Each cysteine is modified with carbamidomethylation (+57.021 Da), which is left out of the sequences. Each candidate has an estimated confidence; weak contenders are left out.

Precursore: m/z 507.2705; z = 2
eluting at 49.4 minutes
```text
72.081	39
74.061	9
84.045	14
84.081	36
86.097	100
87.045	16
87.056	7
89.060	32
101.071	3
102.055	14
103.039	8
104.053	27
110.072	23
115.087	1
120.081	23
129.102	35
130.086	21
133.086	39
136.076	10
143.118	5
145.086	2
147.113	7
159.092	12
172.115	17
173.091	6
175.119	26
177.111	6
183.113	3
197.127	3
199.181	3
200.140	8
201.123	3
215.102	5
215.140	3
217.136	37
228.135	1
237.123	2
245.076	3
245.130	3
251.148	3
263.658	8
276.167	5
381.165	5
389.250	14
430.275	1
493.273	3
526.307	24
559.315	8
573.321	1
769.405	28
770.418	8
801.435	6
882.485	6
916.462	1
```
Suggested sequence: MLGWHLTR (secure, 99%)
Error: -1.2 ppm | Bonds covered: 6 of 7 | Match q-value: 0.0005 | Measured neutral mass: 1012.526 Da | Order taken from the database: G3-W4
Interpreted peaks: 74.06 immonium T; 86.10 immonium L/I; 104.05 immonium M; 110.07 immonium H; 159.09 immonium W; 175.12 y1; 197.13 int LT-18; 215.14 int LT; 217.14 a2; 245.13 b2; 251.15 int HL; 263.66 y4^2; 276.17 y2; 381.17 int GWH; 389.25 y3; 526.31 y4; 769.41 y6; 882.49 y7

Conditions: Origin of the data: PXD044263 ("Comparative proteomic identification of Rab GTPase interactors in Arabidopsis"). The origin of the sample is Arabidopsis thaliana. Liquid-grown seedling roots treated with NAA; DTSSP crosslinking, microsome solubilisation in CHAPS, anti-GFP magnetic bead co-IP; short SDS-PAGE, in-gel trypsin digestion; C18 nanoLC 60 min gradient, Q Exactive HF, top-12 HCD. Sample conditions: strain: Col-0; material: roots; treatment: naphthyl acetic acid; dose: 5 µM; time: 3 days after treatment (17 days growth); medium: 0.3x Murashige and Skoog, 1% sucrose, liquid; extract: anti-GFP co-immunoprecipitation of crosslinked microsomes. The protease used was trypsin.